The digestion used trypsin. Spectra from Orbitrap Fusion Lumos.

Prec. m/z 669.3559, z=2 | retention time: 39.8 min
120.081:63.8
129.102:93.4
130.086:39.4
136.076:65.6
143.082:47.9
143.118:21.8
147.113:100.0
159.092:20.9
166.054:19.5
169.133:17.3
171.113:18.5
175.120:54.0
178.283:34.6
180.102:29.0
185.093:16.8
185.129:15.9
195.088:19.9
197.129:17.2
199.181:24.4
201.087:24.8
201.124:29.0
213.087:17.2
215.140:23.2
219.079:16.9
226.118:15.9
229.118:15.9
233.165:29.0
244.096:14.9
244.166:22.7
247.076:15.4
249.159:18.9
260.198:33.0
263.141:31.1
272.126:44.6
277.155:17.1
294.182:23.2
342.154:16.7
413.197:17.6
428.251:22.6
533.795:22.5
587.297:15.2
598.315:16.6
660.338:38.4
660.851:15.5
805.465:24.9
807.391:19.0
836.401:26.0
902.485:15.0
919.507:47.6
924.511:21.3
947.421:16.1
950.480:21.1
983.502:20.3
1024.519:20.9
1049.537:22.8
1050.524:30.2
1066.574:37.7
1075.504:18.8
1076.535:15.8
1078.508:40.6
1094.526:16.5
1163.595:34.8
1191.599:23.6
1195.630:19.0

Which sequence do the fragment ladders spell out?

The precursor ion at m/z 669.3559 carries charge 2+, so its neutral mass is 1336.697 Da.

Beginning at water plus a proton (19.018), read the y ions from the C-terminus:
y1 147.113: +128.095 = K
y2 260.198: +113.085 = L/I
y 805.465: +545.267 = an open gap
y 919.507: +114.042 = N
y 1066.574: +147.067 = F
y 1195.630: +129.056 = E
From the last y ion up to MH+: 142.07 = tentatively A + A

b series, N-terminal residue first, counted from a proton (1.007):
b2 143.082: +142.075 = tentatively A + A
b3 272.126: +129.044 = E
b 836.401: +564.275 = an open gap
b 1078.508: +242.107 = a gap that may be E + L/I, or N + Q (this step gives no order)
b 1191.599: +113.091 = L/I
From the last b ion up to MH+ less water: 128.09 = K

Across the two ladders, b 836.401 to the complement of y 805.465: 303.15 = a gap that may be F + R, or M(+15.99) + R (this step gives no order)

The steps fix <142.075>EFN<303.15><242.107>LK, where a mass stands for residues that they leave open. Any L could be I.

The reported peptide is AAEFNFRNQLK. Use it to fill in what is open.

142.075: AA, 142.074 by calculation
303.15: FR, 303.170 by calculation
242.107: NQ, 242.102 by calculation
Its calculated mass is 1336.689 Da, and the precursor gives 1336.697.

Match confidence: confident, 99%
Peak assignments: 147.11 -> y1; 129.10 -> y1-H2O; 120.08 -> Imm-F; 143.08 -> b2; 919.51 -> y7; 272.13 -> b3; 1078.51 -> b9; 130.09 -> y1-NH3; 660.34 -> p-H2O++; 1066.57 -> y8; 1163.60 -> a10; 260.20 -> y2; 836.40 -> b7; 805.47 -> y6; 1191.60 -> b10; 1049.54 -> y8-NH3; 533.80 -> y8++; 1195.63 -> y9; 598.32 -> y9++; 660.85 -> p-NH3++; 587.30 -> b10-H2O++; 902.49 -> y7-NH3